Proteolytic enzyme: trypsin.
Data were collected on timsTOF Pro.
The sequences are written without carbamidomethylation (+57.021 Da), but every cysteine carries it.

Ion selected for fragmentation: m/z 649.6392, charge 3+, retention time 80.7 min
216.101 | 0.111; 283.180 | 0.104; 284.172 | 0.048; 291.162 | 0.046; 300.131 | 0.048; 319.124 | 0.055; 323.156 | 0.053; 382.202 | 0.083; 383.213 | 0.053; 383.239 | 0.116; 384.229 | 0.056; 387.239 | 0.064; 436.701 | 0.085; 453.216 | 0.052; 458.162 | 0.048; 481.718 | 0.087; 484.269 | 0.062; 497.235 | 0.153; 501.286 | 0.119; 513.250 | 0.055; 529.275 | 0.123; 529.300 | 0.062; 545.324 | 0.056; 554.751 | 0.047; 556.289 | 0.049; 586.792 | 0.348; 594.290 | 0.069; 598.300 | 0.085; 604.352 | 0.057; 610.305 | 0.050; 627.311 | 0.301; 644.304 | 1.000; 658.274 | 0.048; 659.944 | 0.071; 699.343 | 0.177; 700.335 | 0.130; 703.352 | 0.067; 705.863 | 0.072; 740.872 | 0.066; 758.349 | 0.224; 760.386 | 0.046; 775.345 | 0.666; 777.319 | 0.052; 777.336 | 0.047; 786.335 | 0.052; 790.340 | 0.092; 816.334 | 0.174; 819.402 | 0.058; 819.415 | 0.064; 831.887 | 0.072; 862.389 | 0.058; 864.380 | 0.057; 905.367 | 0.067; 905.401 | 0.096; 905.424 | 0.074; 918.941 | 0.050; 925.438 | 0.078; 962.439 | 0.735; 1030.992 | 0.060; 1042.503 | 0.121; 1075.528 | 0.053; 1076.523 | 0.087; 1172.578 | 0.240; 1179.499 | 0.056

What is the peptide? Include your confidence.
  PGGVAFDMPLGFMEDVHK [very strong, 99%]

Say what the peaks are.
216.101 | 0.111 [?]; 283.180 | 0.104 [?]; 284.172 | 0.048 [y(2)+]; 291.162 | 0.046 [?]; 300.131 | 0.048 [?]; 319.124 | 0.055 [?]; 323.156 | 0.053 [?]; 382.202 | 0.083 [?]; 383.213 | 0.053 [?]; 383.239 | 0.116 [y(3)+]; 384.229 | 0.056 [?]; 387.239 | 0.064 [?]; 436.701 | 0.085 [?]; 453.216 | 0.052 [y(7)++]; 458.162 | 0.048 [?]; 481.718 | 0.087 [y(8)++]; 484.269 | 0.062 [?]; 497.235 | 0.153 [?]; 501.286 | 0.119 [a(6)+]; 513.250 | 0.055 [?]; 529.275 | 0.123 [b(6)+]; 529.300 | 0.062 [?]; 545.324 | 0.056 [?]; 554.751 | 0.047 [?]; 556.289 | 0.049 [?]; 586.792 | 0.348 [y(10)++]; 594.290 | 0.069 [?]; 598.300 | 0.085 [?]; 604.352 | 0.057 [?]; 610.305 | 0.050 [?]; 627.311 | 0.301 [y(5)+]; 644.304 | 1.000 [b(7)+]; 658.274 | 0.048 [?]; 659.944 | 0.071 [?]; 699.343 | 0.177 [?]; 700.335 | 0.130 [?]; 703.352 | 0.067 [?]; 705.863 | 0.072 [?]; 740.872 | 0.066 [?]; 758.349 | 0.224 [y(6)+]; 760.386 | 0.046 [?]; 775.345 | 0.666 [b(8)+]; 777.319 | 0.052 [?]; 777.336 | 0.047 [?]; 786.335 | 0.052 [?]; 790.340 | 0.092 [?]; 816.334 | 0.174 [?]; 819.402 | 0.058 [?]; 819.415 | 0.064 [?]; 831.887 | 0.072 [?]; 862.389 | 0.058 [?]; 864.380 | 0.057 [?]; 905.367 | 0.067 [?]; 905.401 | 0.096 [?]; 905.424 | 0.074 [y(7)+]; 918.941 | 0.050 [?]; 925.438 | 0.078 [y(17)++]; 962.439 | 0.735 [y(8)+]; 1030.992 | 0.060 [?]; 1042.503 | 0.121 [b(11)+]; 1075.528 | 0.053 [y(9)+]; 1076.523 | 0.087 [?]; 1172.578 | 0.240 [y(10)+]; 1179.499 | 0.056 [?]